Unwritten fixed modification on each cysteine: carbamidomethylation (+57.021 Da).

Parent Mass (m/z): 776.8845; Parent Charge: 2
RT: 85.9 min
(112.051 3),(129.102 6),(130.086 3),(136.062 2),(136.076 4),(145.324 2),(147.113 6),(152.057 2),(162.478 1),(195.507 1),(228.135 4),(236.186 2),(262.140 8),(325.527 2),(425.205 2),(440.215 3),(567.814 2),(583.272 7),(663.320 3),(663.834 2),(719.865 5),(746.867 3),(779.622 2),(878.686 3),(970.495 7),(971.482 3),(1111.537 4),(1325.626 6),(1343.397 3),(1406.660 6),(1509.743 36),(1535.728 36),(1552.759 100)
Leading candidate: [Carbamyl]-ALTELRQDGTYDK (prob. 0.90)
Mods: carbamylation on the N-terminus
Chemical formula: C65H105N19O25
Monoisotopic mass: 1551.7529 Da
Precursor mass error: +1.0 ppm
Share of listed intensity explained: 62%
Bond coverage: 6 of 12
Measured neutral mass: 1551.754 Da
Order taken from the database: T3-D8, G9-T10
Fragment ions: y1-H2O at 129.102 | y1-NH3 at 130.086 | Imm-Y at 136.076 | y1 at 147.113 | b2 at 228.135 | y2 at 262.140 | y3 at 425.205 | b4-H2O at 440.215 | y5 at 583.272 | y11 2+ at 663.320 | y12 2+ at 719.865 | b8 at 970.495 | b10-NH3 at 1111.537 | y11 at 1325.626 | b12 at 1406.660 | precursor at 1552.759

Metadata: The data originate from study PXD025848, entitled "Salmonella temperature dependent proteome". This sample is of Salmonella enterica subsp. enterica serovar Typhimurium str. 14028S origin. Conditions of this sample: strain: 14028s (NCTC 12023); genotype: wild type; material: whole cell lysate; treatment: growth temperature 20 °C; medium: LB medium. Digest: trypsin. Source instrument: Q Exactive.